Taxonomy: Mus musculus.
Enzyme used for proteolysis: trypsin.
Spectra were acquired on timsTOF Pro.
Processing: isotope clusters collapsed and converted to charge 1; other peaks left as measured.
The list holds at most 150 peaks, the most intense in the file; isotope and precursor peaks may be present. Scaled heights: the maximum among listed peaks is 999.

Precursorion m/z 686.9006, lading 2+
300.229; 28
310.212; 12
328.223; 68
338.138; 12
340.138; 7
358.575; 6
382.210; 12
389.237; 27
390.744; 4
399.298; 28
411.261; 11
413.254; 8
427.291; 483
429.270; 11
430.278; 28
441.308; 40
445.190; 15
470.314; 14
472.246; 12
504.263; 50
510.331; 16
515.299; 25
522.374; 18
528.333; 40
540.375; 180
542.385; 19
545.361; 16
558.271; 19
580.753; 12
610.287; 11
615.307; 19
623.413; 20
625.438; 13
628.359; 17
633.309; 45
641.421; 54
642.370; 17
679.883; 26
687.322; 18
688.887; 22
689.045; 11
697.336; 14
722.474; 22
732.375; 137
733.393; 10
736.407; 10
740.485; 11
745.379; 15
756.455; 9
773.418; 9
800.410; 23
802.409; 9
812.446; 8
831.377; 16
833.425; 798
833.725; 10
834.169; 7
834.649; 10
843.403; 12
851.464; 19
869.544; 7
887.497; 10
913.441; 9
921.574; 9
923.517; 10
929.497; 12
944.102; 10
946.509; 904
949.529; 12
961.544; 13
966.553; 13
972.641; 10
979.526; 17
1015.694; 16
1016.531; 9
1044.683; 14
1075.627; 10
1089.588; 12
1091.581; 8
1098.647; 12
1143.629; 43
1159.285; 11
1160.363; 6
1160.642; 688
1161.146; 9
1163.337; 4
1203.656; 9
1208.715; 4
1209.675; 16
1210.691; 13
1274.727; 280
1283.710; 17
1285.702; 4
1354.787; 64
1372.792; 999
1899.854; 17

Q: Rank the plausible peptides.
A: VLK[hydroxyisobutyryl]LTVEDLEK (90%)

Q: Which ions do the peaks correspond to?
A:
m/z 300.23: LK[hydroxyisobutyryl]-CO internal
m/z 328.22: LK[hydroxyisobutyryl] internal
m/z 389.24: y3
m/z 399.30: a3
m/z 411.26: K[hydroxyisobutyryl]LT-H2O internal
m/z 427.29: b3
m/z 429.27: K[hydroxyisobutyryl]LT internal
m/z 441.31: LK[hydroxyisobutyryl]L internal
m/z 445.19: TVED internal
m/z 504.26: y4
m/z 540.38: b4
m/z 623.41: b5-H2O
m/z 628.36: y10-H2O²⁺
m/z 633.31: y5
m/z 641.42: b5
m/z 722.47: b6-H2O
m/z 732.38: y6
m/z 740.49: b6
m/z 833.43: y7
m/z 946.51: y8
m/z 966.55: b8-H2O
m/z 1160.64: y9
m/z 1372.79: parent

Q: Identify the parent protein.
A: Microtubule-associated protein RP/EB family member 1 (Mapre1, Q61166), residues 202 to 212.

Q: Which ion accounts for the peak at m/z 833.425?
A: The ion y7 gives the peak at m/z 833.425; it corresponds to the last 7 residues (TVEDLEK), charge 1+.

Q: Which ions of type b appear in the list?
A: b3, b4, b5 and b6.

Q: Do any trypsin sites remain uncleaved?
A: No missed cleavages.